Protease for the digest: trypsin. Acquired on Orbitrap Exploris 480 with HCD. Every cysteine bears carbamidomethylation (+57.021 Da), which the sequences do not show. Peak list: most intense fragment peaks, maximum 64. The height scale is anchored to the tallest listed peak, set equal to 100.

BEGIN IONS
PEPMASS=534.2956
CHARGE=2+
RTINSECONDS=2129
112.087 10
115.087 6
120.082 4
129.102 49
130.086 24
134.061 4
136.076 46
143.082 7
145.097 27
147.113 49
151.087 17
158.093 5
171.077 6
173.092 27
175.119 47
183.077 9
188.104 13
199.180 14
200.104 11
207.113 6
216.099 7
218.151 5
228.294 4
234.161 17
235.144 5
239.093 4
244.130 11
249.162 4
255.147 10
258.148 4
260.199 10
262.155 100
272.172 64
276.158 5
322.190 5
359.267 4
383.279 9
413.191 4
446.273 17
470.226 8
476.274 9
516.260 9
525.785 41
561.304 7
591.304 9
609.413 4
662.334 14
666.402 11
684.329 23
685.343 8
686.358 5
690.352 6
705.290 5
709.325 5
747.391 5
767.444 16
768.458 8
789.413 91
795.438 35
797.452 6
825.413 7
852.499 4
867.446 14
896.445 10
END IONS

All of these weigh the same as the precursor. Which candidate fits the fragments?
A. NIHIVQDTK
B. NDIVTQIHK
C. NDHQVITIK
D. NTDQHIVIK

Best fit: D
Matched fragment ions of the b and y series: 1 for A, 1 for B, 2 for C and 7 for D.

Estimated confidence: good
Annotation: 129.102: y1-H2O, 130.086: y1-NH3, 147.113: y1, 188.104: a2, 216.099: b2, 260.199: y2, 359.267: y3, 525.785: precursor-NH3²⁺, 609.413: y5, 709.325: b6, 852.499: y7